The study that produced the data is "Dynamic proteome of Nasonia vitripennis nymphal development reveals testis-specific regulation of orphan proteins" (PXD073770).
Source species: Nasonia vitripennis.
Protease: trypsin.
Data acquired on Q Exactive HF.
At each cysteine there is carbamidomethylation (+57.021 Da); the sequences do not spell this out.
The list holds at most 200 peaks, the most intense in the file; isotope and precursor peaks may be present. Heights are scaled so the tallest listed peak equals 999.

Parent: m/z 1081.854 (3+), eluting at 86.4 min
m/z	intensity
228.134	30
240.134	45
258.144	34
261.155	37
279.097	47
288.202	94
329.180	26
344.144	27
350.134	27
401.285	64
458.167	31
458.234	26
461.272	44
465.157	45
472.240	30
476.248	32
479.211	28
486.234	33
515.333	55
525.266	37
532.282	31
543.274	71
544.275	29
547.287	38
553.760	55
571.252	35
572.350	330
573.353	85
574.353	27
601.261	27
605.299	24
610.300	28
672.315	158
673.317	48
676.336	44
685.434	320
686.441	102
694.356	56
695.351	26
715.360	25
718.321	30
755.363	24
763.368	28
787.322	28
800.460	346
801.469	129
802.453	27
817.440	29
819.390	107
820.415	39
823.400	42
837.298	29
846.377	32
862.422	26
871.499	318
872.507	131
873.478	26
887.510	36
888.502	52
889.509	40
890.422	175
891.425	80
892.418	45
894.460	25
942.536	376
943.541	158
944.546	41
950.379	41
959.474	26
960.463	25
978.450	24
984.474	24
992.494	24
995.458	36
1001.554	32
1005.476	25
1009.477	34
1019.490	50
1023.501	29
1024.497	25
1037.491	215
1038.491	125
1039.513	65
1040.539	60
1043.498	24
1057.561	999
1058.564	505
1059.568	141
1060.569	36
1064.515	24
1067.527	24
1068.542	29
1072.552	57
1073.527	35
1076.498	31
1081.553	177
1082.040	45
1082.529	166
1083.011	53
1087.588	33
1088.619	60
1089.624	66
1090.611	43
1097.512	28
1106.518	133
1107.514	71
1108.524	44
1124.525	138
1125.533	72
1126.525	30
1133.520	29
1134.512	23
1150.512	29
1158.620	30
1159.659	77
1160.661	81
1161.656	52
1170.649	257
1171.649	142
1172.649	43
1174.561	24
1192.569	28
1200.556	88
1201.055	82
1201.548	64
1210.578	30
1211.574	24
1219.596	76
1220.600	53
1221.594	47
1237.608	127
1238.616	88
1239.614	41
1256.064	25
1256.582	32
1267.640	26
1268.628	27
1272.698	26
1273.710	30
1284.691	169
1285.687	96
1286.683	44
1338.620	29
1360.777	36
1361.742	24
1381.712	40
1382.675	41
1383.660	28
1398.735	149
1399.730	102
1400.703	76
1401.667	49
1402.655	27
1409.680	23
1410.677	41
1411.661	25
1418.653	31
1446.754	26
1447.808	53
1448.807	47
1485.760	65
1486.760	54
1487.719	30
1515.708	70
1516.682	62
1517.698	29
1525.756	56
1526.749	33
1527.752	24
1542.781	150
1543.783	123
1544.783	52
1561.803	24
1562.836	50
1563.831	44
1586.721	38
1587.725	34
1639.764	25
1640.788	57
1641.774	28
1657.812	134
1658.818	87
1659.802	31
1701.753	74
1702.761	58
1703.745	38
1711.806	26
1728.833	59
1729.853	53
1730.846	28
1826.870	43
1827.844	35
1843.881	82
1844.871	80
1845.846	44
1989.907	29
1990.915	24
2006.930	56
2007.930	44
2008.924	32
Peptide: DVEKAEFAFSIYDADGSNNIDAADLGNLLR, probability 0.99
Molecular formula: C141H215N37O51
Cleavages seen: 26 of 29
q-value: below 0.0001
Source protein: Myosin light chain alkali (A0A7M7HFB4)
Residues: 8-37
Species: Nasonia vitripennis
Peak identities:
internal-NI 228.134
internal-EK-H2O 240.134
internal-EK 258.144
internal-YD 279.097
y2 288.202
internal-EKA 329.180
b3 344.144
internal-YDA 350.134
y3 401.285
internal-YDAD 465.157
b4 472.240
internal-KAEF 476.248
internal-SIYD 479.211
y4 515.333
b5-H2O 525.266
b5 543.274
b5 isotope 544.275
b10-H2O²⁺ 553.760
y5 572.350
y5 isotope 573.353
y5 2nd isotope 574.353
b11-H2O²⁺ 610.300
b6 672.315
b6 isotope 673.317
y6 685.434
y6 isotope 686.441
y7 800.460
y7 isotope 801.469
b7 819.390
y16-H2O²⁺ 820.415
y8 871.499
y8 isotope 872.507
b8 890.422
b8 isotope 891.425
y9 942.536
y9 isotope 943.541
y9 2nd isotope 944.546
y19-NH3²⁺ 995.458
b9-H2O 1019.490
b9 1037.491
b9 isotope 1038.491
y10-NH3 1040.539
y10 1057.561
y10 isotope 1058.564
y10 2nd isotope 1059.568
y10 3rd isotope 1060.569
b10-H2O 1106.518
b10-H2O isotope 1107.514
b10-H2O 2nd isotope 1108.524
b10 1124.525
b10 isotope 1125.533
y11 1170.649
y11 isotope 1171.649
y11 2nd isotope 1172.649
b11-H2O 1219.596
b11-H2O isotope 1220.600
b11-H2O 2nd isotope 1221.594
b11 1237.608
b11 isotope 1238.616
b11 2nd isotope 1239.614
y12 1284.691
y12 isotope 1285.687
y12 2nd isotope 1286.683
y13-NH3 1381.712
b12-H2O 1382.675
b12-NH3 1383.660
y13 1398.735
y13 isotope 1399.730
y14 1485.760
y14 isotope 1486.760
b13 1515.708
y15-NH3 1525.756
y15-NH3 isotope 1526.749
y15-NH3 2nd isotope 1527.752
y15 1542.781
y15 isotope 1543.783
y15 2nd isotope 1544.783
b14 1586.721
b14 isotope 1587.725
y16-NH3 1640.788
y16 1657.812
y16 isotope 1658.818
b15 1701.753
b15 isotope 1702.761
y17-NH3 1711.806
y17 1728.833
y18-NH3 1826.870
y18 1843.881
y18 isotope 1844.871
y19-NH3 1989.907
y19-NH3 isotope 1990.915
y19 2006.930
y19 isotope 2007.930
y19 2nd isotope 2008.924